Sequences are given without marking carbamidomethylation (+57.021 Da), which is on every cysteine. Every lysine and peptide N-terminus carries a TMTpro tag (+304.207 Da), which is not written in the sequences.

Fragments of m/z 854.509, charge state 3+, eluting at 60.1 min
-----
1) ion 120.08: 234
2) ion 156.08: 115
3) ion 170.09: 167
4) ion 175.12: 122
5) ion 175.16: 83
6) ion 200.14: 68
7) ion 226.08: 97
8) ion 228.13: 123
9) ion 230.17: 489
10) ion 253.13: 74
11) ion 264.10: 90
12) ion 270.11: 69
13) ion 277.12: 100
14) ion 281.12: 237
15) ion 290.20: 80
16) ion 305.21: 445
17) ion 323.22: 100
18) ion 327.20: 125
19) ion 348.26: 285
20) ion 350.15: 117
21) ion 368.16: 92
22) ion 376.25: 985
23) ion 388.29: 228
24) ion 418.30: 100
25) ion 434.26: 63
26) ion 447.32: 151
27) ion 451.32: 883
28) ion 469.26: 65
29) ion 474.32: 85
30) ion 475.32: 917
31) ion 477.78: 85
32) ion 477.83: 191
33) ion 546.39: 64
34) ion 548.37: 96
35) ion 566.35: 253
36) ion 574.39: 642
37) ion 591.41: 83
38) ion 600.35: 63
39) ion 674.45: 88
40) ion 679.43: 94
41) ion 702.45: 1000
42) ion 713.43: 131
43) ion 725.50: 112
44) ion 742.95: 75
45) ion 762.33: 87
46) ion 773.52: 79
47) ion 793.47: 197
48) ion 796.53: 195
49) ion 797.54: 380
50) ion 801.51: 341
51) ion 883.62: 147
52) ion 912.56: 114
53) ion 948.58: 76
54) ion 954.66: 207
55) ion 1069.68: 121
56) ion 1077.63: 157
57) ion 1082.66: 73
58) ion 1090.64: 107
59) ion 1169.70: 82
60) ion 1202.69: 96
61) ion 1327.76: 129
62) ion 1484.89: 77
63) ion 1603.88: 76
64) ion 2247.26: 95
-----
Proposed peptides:
1. AVVQVFEGTSGIDAKK, 99%
Monoisotopic mass: 2560.5046 Da; Intensity explained: 60%; Cleavages seen: 11 of 15; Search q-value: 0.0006; Protein: V-type proton ATPase subunit B, brain isoform (Atp6v1b2, P62815); Position in protein: 94-109; Protein's organism: Rattus norvegicus; Observed mass: 2560.505 Da
Fragment ions: 120.08 is Imm-F | 200.14 is int(VQ-CO) | 228.13 is int(VQ) | 277.12 is int(FE) | 305.21 is intact tag | 327.20 is int(VVQ) | 348.26 is a1 | 376.25 is b1 | 447.32 is a2 | 451.32 is y1 | 475.32 is b2 | 477.83 is y3 2+ | 546.39 is a3 | 574.39 is b3 | 674.45 is a4 | 702.45 is b4 | 742.95 is y9 2+ | 773.52 is a5 | 801.51 is b5 | 883.62 is y2 | 948.58 is b6 | 954.66 is y3 | 1069.68 is y4 | 1077.63 is b7 | 1484.89 is y9

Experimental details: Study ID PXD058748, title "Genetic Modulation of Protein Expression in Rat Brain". organism=Rattus norvegicus. Conditions of this sample: material: whole brain. Proteolysis: trypsin. Instrument used: Orbitrap Fusion. Fragmentation used: HCD.